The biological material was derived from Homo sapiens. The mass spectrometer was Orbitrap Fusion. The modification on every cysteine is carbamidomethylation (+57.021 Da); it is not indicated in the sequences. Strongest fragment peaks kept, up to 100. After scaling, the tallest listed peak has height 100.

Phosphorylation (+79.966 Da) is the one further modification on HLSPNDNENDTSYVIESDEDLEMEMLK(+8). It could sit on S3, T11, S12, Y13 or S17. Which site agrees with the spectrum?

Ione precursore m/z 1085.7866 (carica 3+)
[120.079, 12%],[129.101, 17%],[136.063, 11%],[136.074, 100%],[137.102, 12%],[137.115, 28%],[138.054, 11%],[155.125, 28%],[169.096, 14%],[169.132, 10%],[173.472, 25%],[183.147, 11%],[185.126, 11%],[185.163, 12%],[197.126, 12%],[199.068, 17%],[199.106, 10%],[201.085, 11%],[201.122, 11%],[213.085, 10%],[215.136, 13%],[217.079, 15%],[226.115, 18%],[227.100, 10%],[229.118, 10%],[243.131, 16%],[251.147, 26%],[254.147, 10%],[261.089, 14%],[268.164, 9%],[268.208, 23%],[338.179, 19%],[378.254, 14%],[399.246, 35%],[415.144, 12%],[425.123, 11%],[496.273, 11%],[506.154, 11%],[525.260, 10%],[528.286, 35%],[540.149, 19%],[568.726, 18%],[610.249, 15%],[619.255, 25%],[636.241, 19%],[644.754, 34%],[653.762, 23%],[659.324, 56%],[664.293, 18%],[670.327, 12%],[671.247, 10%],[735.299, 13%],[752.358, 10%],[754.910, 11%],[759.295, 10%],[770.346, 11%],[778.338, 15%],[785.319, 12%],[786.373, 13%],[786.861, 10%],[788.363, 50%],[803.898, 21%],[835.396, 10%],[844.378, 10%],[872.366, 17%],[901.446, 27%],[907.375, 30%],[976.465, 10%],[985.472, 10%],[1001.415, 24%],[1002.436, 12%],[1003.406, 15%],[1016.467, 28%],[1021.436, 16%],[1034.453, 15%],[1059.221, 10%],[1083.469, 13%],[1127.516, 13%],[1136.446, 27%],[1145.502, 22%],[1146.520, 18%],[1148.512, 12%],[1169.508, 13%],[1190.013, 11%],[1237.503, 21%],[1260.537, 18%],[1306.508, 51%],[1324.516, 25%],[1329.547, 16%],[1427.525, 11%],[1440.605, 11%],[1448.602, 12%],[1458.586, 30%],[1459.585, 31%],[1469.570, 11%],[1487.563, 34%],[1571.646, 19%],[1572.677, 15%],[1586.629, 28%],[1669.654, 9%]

Putting the modification on S17 matches y11 at 1427.525, b13 at 1487.563 and b14 at 1586.629; putting it on Y13 does not. Agreement with b12 at 1324.516, b13 at 1487.563 and b14 at 1586.629 is found for S17 but not for S12. The fragment evidence, b12 at 1324.516, b13 at 1487.563 and b14 at 1586.629, agrees with S17 but not with T11. The modification is located at S17, i.e. HLSPNDNENDTSYVIES(ph)DEDLEMEMLK(+8).

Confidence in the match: confident
Fragment assignments:
136.07,imm. Y
137.12,y1-18
155.13,y1
199.07,internal DT-18
201.12,internal LS
215.14,internal IE-28
217.08,internal DT
229.12,internal DL
243.13,internal IE
251.15,b2
261.09,internal EM
268.21,y2
338.18,b3
399.25,y3
528.29,y4
568.73,b10^2
610.25,b11-18^2
619.26,b11^2
653.76,b12-18^2
659.32,y5
664.29,b6
735.30,b13-18^2
770.35,y6-18
778.34,b7
785.32,b14-17^2
788.36,y6
901.45,y7
907.38,b8
1001.42,y16-17^2
1003.41,b9-18
1016.47,y8
1127.52,y9-18
1136.45,b10
1145.50,y9
1146.52,y9 isotope
1237.50,b11
1260.54,y10
1306.51,b12-18
1324.52,b12
1329.55,y11-98
1427.53,y11
1458.59,y12-98
1459.59,y24^2
1469.57,b13-18
1487.56,b13
1586.63,b14
1669.65,y13